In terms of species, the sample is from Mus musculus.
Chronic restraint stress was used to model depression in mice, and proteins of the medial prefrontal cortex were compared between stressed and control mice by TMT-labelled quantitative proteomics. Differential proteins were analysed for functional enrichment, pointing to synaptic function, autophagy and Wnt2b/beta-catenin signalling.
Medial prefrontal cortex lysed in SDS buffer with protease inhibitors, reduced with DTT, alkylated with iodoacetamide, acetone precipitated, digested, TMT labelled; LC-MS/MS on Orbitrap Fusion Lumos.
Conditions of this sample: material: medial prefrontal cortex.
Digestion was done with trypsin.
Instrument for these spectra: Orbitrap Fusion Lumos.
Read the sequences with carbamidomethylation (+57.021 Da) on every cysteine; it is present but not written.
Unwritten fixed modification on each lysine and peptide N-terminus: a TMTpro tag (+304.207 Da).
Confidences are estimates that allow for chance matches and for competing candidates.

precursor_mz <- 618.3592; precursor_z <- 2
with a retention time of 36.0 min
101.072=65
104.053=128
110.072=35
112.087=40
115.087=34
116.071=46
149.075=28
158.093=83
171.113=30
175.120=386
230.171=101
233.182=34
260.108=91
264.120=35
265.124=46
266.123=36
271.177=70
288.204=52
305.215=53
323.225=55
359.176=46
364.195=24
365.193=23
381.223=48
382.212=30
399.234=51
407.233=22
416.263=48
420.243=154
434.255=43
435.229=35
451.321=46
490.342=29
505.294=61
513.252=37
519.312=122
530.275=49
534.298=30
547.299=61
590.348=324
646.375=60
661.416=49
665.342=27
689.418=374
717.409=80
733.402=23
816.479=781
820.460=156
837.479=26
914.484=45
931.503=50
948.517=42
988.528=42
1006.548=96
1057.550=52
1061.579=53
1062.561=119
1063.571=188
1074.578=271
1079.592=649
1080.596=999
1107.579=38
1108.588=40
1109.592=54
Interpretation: DVAVMQLR
Match probability: 0.99
Elemental formula: C47[13C]7H95N13[15N]2O15S; Matched intensity: 47%; Backbone bonds with an ion: 7 of 7; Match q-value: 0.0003; Protein match: Coatomer subunit alpha (Copa, Q8CIE6); Location: 351-358; Taxon: Mus musculus; Residues the ladder does not order: none
Ion assignments: 101.07 = imm Q; 104.05 = imm M; 112.09 = imm R-17; 158.09 = y1-17; 171.11 = int(VA); 175.12 = y1; 260.11 = int(MQ); 271.18 = y2-17; 288.20 = y2; 305.22 = tag ion; 359.18 = int(VMQ); 399.23 = y3-17; 416.26 = y3; 420.24 = b1; 519.31 = b2; 530.28 = y4-17; 547.30 = y4; 590.35 = b3; 646.38 = y5; 689.42 = b4; 717.41 = y6; 816.48 = y7; 820.46 = b5; 948.52 = b6